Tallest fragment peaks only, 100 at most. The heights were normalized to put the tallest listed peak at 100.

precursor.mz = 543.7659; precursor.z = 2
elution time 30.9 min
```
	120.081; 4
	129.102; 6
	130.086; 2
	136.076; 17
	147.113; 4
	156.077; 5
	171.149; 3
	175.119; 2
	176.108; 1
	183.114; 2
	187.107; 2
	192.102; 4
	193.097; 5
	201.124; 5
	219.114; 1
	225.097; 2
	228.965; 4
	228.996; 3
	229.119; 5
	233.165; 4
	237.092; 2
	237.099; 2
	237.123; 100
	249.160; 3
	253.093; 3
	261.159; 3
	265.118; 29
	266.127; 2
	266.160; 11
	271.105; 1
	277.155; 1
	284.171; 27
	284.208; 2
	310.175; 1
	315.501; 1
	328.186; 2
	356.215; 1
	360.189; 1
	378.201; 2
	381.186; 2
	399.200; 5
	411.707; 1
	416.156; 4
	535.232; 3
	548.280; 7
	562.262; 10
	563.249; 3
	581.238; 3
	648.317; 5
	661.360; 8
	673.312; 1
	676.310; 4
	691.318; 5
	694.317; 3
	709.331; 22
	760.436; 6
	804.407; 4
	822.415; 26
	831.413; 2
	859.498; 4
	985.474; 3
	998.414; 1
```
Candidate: TYLFYDHK
Assignment confidence: 99%
Mods: none
Molecular formula: C53H71N11O14
Precursor error: -0.9 ppm
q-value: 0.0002
Peak annotations:
m/z 120.081: imm. F
m/z 129.102: y1-H2O
m/z 130.086: y1-NH3
m/z 136.076: imm. Y
m/z 147.113: y1
m/z 225.097: internal-DH-CO
m/z 233.165: internal-LF-CO
m/z 237.123: a2
m/z 249.160: internal-YL-CO
m/z 253.093: internal-DH
m/z 261.159: internal-LF
m/z 265.118: b2
m/z 266.160: y2-H2O
m/z 277.155: internal-YL
m/z 284.171: y2
m/z 360.189: b3-H2O
m/z 378.201: b3
m/z 381.186: y3-H2O
m/z 399.200: y3
m/z 411.707: y6++
m/z 416.156: internal-YDH
m/z 562.262: y4
m/z 691.318: y5-H2O
m/z 709.331: y5
m/z 804.407: y6-H2O
m/z 822.415: y6
m/z 985.474: y7

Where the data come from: Sample details: organism: Metallosphaera javensis; material: whole cells; treatment: none (host monoculture). The peptides result from digestion with trypsin. The mass spectrometer used was Orbitrap Exploris 480, with HCD as the fragmentation method.